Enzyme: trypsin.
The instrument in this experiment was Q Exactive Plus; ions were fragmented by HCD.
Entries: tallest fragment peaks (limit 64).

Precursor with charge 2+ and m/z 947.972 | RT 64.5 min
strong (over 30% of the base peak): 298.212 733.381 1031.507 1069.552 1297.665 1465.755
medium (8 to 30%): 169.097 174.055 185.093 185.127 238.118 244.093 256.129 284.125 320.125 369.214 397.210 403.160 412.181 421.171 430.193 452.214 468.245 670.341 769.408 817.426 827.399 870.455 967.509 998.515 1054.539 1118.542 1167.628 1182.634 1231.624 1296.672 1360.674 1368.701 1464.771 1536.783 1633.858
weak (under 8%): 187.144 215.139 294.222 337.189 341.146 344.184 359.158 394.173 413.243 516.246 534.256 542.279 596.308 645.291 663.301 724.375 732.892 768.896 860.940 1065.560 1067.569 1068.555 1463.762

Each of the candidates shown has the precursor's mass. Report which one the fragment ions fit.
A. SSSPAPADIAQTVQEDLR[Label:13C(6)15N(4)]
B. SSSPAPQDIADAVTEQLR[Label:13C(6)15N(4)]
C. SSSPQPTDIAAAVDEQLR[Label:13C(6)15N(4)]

A; SSSPAPADIAQTVQEDLR[Label:13C(6)15N(4)].

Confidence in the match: firm, 99%
Fragment annotation: 185.13 = y1; 298.21 = y2; 413.24 = y3; 542.28 = y4; 670.34 = y5; 769.41 = y6; 870.46 = y7; 998.52 = y8; 1069.55 = y9; 1182.63 = y10; 1297.67 = y11; 1368.70 = y12; 1465.76 = y13; 733.38 = y13++; 1536.78 = y14; 768.90 = y14++; 1633.86 = y15; 817.43 = y15++; 860.94 = y16++; 359.16 = b4; 430.19 = b5; 724.38 = y13-H2O++; 244.09 = b3-H2O; 341.15 = b4-H2O; 412.18 = b5-H2O; 169.10 = PA internal; 185.09 = SP internal; 238.12 = SPA-H2O internal; 256.13 = SPA internal; 284.13 = PAD internal; 337.19 = PAPA internal; 397.21 = PADI internal; 452.21 = PAPAD internal; 468.25 = PADIA internal; 596.31 = PADIAQ internal